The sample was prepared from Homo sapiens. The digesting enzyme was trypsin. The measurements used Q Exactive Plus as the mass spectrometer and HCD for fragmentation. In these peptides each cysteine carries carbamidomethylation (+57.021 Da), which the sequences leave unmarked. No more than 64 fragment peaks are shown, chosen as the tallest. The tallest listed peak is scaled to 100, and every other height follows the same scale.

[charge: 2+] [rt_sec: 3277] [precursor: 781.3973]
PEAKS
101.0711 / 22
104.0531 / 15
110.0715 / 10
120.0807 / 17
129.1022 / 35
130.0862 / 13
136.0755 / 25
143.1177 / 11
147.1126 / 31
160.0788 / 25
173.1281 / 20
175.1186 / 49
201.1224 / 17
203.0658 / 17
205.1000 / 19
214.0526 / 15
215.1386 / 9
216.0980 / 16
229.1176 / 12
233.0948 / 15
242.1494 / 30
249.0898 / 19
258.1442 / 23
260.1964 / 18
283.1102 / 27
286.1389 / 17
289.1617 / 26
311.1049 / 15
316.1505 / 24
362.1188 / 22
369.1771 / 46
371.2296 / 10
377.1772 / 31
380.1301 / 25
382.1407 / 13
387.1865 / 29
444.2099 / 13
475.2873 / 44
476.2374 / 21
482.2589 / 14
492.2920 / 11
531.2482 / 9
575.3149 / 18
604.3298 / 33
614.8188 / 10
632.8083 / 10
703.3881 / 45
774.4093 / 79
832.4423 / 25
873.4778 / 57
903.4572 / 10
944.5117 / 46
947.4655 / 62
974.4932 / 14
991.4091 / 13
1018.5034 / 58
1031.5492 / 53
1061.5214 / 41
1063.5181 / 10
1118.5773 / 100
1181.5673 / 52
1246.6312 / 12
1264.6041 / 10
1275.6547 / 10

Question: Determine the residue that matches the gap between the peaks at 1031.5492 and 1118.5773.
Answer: The peaks are 87.0281 apart, matching serine (S) with residue mass 87.0320.

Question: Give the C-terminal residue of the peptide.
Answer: It is arginine (R).

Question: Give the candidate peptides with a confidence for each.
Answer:
* SDLQSSAVAQVVSDR (confident, 99%)

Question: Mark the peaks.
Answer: 175.1186 -> y(1) | 377.1772 -> y(3) | 575.3149 -> y(5) | 774.4093 -> y(7) | 873.4778 -> y(8) | 944.5117 -> y(9) | 1031.5492 -> y(10) | 1118.5773 -> y(11) | 1246.6312 -> y(12) | 203.0658 -> b(2) | 316.1505 -> b(3) | 444.2099 -> b(4) | 531.2482 -> b(5) | 614.8188 -> y(12)-H2O++ | 242.1494 -> internal-AVA | 258.1442 -> internal-SAV | 101.0711 -> imm. Q
Likely interfering peptide: MTM(ox)YADEVESQLK (2+), giving 147.1126 -> y(1) | 233.0948 -> b(2) | 260.1964 -> y(2) | 380.1301 -> b(3) | 475.2873 -> y(4) | 604.3298 -> y(5) | 832.4423 -> y(7) | 947.4655 -> y(8) | 1018.5034 -> y(9) | 1181.5673 -> y(10)